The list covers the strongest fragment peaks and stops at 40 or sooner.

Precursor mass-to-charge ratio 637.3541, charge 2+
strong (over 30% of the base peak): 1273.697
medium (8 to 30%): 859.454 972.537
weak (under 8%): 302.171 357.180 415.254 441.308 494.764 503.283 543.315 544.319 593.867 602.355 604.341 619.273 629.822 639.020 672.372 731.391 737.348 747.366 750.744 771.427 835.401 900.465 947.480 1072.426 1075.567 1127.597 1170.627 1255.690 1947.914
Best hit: SK[hydroxyisobutyryl]LQEVEGAVK
ID confidence: high, 85%
Next best: none in contention
Modified residues: hydroxyisobutyrylation on K2
Elemental formula: C55H96N14O20
Bond coverage: 7 of 10
Observed mass: 1272.694 Da
Peak labels: 503.283 -> y5; 602.355 -> y6; 731.391 -> y7; 859.454 -> y8; 972.537 -> y9; 302.171 -> b2; 415.254 -> b3; 543.315 -> b4; 771.427 -> b6; 900.465 -> b7; 1127.597 -> b10; 1273.697 -> parent; 357.180 -> int QEV

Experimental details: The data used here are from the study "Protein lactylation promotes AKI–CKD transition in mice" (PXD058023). The sample derives from Mus musculus. Experimental condition: material: kidney. The digest was prepared with trypsin. Instrument: timsTOF Pro. Charge deconvolution was applied to those fragments whose charge was readable.